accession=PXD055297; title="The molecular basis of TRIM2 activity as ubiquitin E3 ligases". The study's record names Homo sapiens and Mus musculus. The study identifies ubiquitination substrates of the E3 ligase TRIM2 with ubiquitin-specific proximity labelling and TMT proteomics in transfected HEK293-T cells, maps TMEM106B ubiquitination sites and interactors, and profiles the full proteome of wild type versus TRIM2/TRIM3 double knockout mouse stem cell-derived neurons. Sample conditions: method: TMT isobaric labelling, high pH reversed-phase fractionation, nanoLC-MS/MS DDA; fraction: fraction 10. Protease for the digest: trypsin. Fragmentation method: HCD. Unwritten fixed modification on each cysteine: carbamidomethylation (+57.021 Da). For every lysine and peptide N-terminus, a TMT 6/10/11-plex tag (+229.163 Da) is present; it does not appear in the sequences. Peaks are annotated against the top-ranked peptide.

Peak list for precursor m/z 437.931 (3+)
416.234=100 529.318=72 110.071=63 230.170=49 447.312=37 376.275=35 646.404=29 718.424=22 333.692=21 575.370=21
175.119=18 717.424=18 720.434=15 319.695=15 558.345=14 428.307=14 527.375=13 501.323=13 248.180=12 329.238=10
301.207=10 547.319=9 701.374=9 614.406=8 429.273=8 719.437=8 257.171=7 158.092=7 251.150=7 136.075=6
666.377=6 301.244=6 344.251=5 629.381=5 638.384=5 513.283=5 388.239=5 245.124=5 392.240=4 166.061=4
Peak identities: [(376.275, "y1 +K"), (447.312, "y2 +A"), (575.370, "y3 +Q"), (646.404, "y4 +A"), (392.240, "y5^2 +H"), (301.207, "b1 +A"), (416.234, "b2 +D"), (529.318, "b3 +L"), (666.377, "b4 +H"), (333.692, "b4^2"), (558.345, "y3-NH3"), (629.381, "y4-NH3"), (388.239, "a2"), (501.323, "a3"), (638.384, "a4"), (251.150, "internal-LH"), (110.071, "H immonium"), (230.170, "whole tag")]
Best candidate: ADLHAQAK (high, 90%)
Theoretical neutral mass: 1310.7712 Da | Neutral mass: 1310.771 Da